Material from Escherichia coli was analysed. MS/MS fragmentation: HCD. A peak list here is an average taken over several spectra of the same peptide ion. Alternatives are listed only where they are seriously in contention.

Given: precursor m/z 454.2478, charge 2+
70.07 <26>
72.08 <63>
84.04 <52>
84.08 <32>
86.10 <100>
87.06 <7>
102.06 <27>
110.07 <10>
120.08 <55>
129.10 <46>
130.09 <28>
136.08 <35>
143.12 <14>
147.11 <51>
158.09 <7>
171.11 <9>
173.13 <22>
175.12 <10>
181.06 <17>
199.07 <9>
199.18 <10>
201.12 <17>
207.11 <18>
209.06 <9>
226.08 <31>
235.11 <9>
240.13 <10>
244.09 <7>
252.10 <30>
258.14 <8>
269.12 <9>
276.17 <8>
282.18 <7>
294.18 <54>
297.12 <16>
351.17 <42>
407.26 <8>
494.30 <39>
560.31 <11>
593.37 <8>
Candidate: ENAVSLFK
Est. probability: 99%
Mods: none | Chemical formula: C41H66N10O13 | Theoretical neutral mass: 906.4811 Da | Bonds covered: 6 of 7 | Residues whose order the peaks leave open: E1-N2
Ion assignments: y1 +K 147.11, y2 +F 294.18, y3 +L 407.26, y4 +S 494.30, y5 +V 593.37, b2 +EN 244.09, y1-H2O 129.10, y1-NH3 130.09, y2-H2O 276.17, b2-H2O 226.08, b3-H2O 297.12, a1 102.06, int(AV-CO) 143.12, int(AV) 171.11, int(SL-CO) 173.13, int(SL) 201.12, int(AVS-H2O) 240.13, int(AVS) 258.14, imm. V 72.08, imm. E-H2O 84.04, imm. K-NH3 84.08, imm. L/I 86.10, imm. N 87.06, imm. F 120.08